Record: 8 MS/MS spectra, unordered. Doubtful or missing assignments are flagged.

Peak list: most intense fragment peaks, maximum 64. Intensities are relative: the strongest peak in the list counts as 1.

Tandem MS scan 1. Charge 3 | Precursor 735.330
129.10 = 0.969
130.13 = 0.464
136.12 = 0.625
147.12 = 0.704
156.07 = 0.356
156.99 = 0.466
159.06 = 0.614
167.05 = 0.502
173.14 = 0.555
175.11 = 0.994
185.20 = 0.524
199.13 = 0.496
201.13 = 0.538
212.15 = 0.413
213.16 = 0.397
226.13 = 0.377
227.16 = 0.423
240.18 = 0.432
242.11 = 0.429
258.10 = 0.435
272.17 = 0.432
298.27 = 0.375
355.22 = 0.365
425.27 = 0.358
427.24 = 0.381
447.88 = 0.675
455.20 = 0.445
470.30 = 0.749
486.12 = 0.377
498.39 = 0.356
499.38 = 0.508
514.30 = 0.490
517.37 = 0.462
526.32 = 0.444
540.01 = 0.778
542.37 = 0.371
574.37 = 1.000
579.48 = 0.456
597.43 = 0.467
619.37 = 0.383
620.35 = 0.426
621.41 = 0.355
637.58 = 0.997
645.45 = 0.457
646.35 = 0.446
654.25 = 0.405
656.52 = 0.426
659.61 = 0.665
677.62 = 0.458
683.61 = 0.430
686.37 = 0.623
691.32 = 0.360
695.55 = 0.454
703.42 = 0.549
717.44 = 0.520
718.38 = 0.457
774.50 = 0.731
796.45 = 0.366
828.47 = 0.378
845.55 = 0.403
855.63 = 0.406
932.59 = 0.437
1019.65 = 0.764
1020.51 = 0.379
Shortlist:
1. QGS[Phospho]ATSAASATTASSAAEGTLQR: tentative, 60%
2. QGSATS[Phospho]AASATTASSAAEGTLQR: doubtful, 15%
3. QGSAT[Phospho]SAASATTASSAAEGTLQR: doubtful, 15%
4. QGSATSAAS[Phospho]ATTASSAAEGTLQR: doubtful, 5%
The peaks do not settle the modification site.
Marked peaks for the leading candidate: 175.11 [y(1)]; 427.24 [b(5)-H3PO4]; 514.30 [b(6)-H3PO4]; 517.37 [y(4)]; 574.37 [y(5)]; 703.42 [y(6)]; 774.50 [y(7)]; 845.55 [y(8)]; 932.59 [y(9)]; 1019.65 [y(10)]; 1020.51 [y(10) isotope]

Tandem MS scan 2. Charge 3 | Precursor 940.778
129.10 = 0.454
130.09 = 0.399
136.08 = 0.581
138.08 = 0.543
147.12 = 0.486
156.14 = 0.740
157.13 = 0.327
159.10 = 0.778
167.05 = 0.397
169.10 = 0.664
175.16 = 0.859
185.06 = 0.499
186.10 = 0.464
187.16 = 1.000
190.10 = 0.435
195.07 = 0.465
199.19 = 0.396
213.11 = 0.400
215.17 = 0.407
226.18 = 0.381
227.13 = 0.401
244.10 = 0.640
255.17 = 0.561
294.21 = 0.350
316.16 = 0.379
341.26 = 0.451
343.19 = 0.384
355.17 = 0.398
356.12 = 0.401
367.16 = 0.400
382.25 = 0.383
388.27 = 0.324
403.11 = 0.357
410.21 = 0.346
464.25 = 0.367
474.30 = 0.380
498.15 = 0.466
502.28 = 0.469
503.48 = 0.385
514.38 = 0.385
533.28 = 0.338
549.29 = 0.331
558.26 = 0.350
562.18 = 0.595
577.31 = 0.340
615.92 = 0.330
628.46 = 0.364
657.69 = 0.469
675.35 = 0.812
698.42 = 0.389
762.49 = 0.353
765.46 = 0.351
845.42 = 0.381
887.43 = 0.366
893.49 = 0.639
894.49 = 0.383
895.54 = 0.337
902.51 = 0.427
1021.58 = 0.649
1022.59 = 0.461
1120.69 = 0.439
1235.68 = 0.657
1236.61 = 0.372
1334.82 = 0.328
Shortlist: unassigned

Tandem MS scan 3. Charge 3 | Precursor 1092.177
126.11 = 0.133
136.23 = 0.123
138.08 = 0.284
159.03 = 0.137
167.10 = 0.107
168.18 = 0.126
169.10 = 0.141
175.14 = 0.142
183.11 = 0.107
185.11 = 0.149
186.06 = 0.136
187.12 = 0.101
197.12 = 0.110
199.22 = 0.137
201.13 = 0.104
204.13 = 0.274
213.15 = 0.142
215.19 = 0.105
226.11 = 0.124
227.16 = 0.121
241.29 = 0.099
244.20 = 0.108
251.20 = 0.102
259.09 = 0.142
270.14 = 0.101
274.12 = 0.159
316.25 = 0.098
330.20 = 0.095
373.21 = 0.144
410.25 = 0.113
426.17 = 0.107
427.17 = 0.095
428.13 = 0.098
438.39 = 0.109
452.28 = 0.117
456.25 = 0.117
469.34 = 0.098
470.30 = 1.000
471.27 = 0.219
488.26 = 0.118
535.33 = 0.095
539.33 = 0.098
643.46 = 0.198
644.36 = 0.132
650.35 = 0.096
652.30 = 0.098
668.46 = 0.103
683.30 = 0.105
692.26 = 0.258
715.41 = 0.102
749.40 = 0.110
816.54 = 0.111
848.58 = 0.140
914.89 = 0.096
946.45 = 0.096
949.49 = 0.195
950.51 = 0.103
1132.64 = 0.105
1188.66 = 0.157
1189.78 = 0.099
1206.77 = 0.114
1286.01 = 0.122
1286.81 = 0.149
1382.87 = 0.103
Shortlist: no confident match

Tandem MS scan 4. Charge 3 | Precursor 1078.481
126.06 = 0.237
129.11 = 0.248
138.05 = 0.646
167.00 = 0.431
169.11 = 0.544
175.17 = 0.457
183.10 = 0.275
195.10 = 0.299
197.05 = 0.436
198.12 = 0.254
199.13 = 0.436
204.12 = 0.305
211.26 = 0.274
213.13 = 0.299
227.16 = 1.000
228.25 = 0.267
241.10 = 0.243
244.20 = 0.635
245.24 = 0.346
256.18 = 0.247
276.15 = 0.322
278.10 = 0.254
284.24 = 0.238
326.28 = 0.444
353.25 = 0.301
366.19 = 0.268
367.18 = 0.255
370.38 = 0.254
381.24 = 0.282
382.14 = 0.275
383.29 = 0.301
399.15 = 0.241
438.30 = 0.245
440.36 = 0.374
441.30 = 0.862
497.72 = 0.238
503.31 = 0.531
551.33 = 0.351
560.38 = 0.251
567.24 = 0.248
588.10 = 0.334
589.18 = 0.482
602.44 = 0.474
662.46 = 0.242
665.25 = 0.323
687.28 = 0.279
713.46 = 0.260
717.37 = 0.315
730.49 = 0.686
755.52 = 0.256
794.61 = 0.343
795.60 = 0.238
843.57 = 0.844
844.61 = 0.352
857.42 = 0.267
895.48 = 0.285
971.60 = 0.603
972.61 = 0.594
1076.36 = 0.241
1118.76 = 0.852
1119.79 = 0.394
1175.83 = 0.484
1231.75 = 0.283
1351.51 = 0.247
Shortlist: unknown

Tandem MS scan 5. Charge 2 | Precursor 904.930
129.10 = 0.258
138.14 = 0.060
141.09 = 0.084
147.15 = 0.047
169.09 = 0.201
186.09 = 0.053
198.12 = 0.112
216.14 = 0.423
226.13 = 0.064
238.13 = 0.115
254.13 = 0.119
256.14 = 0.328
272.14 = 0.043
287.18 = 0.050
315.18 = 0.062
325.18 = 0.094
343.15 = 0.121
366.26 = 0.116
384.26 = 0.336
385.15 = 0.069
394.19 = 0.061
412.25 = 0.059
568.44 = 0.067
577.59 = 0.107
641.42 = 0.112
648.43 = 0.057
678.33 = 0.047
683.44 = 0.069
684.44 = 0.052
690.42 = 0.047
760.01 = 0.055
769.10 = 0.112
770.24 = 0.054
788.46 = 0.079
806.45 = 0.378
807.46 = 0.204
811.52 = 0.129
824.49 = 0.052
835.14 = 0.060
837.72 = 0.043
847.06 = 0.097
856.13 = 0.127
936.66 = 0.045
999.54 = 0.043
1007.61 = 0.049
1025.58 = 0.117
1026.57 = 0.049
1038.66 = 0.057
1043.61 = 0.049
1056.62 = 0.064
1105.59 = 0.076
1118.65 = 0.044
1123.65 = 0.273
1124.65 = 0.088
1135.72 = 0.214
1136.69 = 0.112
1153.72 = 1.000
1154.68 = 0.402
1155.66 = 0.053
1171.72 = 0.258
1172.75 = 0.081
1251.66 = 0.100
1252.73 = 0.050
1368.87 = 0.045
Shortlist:
1. SSPASKPGSTPSRPSS[Phospho]AK: tentative, 60%
2. SSPASKPGSTPSRPS[Phospho]SAK: doubtful, 20%
3. SSPASKPGSTPS[Phospho]RPSSAK: doubtful, 10%
The peaks do not settle the modification site.
Marked peaks for the leading candidate: 129.10 [y(1)-H2O]; 254.13 [b(3)-H2O]; 272.14 [b(3)]; 287.18 [y(3)-H3PO4]; 315.18 [a(4)]; 325.18 [b(4)-H2O]; 343.15 [b(4)]; 412.25 [b(5)-H2O]; 577.59 [y(12)-H3PO4++ or y(11)++]; 641.42 [y(13)-H3PO4++]; 690.42 [y(13)++]; 769.10 [y(16)-H3PO4++]; 811.52 [y(8)-H3PO4]; 856.13 [parent-H3PO4++]; 999.54 [y(10)-H3PO4]; 1153.72 [y(12)-H3PO4]; 1251.66 [y(12)]; 1252.73 [y(12) isotope]; 1368.87 [y(14)-H3PO4]

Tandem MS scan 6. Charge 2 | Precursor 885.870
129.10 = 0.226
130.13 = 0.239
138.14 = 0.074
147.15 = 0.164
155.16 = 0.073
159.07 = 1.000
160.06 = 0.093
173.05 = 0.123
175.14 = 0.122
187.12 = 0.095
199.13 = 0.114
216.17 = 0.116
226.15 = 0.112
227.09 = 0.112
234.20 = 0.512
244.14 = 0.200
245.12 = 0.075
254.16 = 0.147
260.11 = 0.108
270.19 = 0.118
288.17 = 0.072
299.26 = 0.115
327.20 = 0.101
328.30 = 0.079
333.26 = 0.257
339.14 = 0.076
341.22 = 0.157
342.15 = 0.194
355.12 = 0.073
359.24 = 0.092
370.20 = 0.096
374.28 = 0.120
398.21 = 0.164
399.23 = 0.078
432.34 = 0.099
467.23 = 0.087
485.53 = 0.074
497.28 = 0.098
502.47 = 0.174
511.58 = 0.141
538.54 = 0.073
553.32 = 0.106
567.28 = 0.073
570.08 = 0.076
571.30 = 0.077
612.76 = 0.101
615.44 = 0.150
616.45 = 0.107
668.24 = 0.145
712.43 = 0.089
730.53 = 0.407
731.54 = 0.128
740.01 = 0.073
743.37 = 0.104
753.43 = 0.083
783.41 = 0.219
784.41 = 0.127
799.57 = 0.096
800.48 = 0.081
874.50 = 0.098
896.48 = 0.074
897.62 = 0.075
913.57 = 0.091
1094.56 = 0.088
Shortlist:
1. ATWGDGGDNS[Phospho]PSNVVSK: fairly confident, 95%
Marked peaks: 129.10 [y(1)-H2O]; 130.13 [y(1)-NH3]; 147.15 [y(1)]; 155.16 [b(2)-H2O]; 159.07 [imm(W)]; 173.05 [b(2)]; 216.17 [y(2)-H2O]; 234.20 [y(2)]; 333.26 [y(3)]; 341.22 [b(3)-H2O]; 359.24 [b(3)]; 398.21 [b(4)-H2O]; 432.34 [y(4)]; 571.30 [b(6)-NH3]; 712.43 [y(7)-H2O]; 730.53 [y(7)]; 731.54 [y(7) isotope]; 874.50 [b(9)]; 897.62 [y(8)]; 913.57 [y(9)-H3PO4]

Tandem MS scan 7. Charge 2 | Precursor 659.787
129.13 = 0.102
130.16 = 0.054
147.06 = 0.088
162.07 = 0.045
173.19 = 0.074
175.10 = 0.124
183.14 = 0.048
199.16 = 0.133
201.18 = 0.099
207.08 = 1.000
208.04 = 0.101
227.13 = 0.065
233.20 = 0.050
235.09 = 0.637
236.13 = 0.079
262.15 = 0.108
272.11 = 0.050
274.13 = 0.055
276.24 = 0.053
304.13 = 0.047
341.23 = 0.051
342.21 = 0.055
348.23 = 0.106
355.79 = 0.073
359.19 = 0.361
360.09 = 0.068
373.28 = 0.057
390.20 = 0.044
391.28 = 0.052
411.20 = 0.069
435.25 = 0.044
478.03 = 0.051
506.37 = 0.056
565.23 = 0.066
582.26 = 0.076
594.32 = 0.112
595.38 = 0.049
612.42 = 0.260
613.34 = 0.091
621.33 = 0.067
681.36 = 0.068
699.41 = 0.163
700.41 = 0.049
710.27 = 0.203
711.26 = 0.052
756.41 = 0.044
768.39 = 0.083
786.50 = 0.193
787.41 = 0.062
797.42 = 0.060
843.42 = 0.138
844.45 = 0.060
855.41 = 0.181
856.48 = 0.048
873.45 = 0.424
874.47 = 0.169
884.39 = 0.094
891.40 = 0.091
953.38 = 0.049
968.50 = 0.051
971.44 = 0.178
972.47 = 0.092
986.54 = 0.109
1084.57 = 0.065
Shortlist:
1. SFISSSPSS[Phospho]PSR: confident, 98%
Marked peaks: 175.10 [y(1)]; 207.08 [a(2)]; 235.09 [b(2)]; 262.15 [y(2)]; 341.23 [y(3)-H2O]; 342.21 [y(3)-NH3]; 348.23 [b(3)]; 355.79 [y(6)++]; 359.19 [y(3)]; 360.09 [y(3) isotope]; 435.25 [b(4)]; 612.42 [y(6)-H3PO4]; 699.41 [y(7)-H3PO4]; 700.41 [y(7)-H3PO4 isotope]; 710.27 [y(6)]; 711.26 [y(6) isotope]; 786.50 [y(8)-H3PO4]; 787.41 [y(8)-H3PO4 isotope]; 797.42 [y(7)]; 873.45 [y(9)-H3PO4]; 874.47 [y(9)-H3PO4 isotope]; 884.39 [y(8)]; 953.38 [y(9)-H2O]; 971.44 [y(9)]; 972.47 [y(9) isotope]; 986.54 [y(10)-H3PO4]; 1084.57 [y(10)]

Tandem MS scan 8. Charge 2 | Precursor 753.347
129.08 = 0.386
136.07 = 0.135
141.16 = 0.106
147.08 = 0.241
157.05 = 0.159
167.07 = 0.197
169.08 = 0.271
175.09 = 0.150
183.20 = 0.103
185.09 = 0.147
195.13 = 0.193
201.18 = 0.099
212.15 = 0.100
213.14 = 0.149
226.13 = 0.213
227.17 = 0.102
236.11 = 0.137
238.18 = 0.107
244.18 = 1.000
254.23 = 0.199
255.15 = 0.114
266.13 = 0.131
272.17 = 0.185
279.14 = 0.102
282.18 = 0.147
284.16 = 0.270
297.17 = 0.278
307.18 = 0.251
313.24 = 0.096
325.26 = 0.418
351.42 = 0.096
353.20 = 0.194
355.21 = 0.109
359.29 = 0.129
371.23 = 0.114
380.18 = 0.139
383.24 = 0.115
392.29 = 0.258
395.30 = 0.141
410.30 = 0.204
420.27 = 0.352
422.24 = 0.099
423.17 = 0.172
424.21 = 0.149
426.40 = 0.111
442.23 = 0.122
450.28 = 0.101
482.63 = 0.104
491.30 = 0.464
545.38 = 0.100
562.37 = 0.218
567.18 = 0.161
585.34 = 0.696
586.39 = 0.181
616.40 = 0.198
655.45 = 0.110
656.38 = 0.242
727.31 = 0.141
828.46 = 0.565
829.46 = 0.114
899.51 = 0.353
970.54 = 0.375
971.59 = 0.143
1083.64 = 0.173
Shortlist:
1. SS[Phospho]PALAAPDASVDPK: fairly confident, 85%
2. S[Phospho]SPALAAPDASVDPK: doubtful, 15%
The peaks do not settle the modification site.
Marked peaks for the leading candidate: 129.08 [y(1)-H2O]; 147.08 [y(1)]; 157.05 [b(2)-H3PO4]; 226.13 [y(2)-H2O]; 244.18 [y(2)]; 254.23 [b(3)-H3PO4]; 325.26 [b(4)-H3PO4]; 359.29 [y(3)]; 423.17 [b(4)]; 450.28 [y(9)++]; 545.38 [y(5)]; 616.40 [y(6)]; 828.46 [y(8)]; 829.46 [y(8) isotope]; 899.51 [y(9)]; 970.54 [y(10)]; 971.59 [y(10) isotope]; 1083.64 [y(11)]

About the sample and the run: The origin of the sample is Mus musculus. The mass spectrometer was Orbitrap Fusion Lumos. MS2 resolution: low (0.5 m/z tolerance).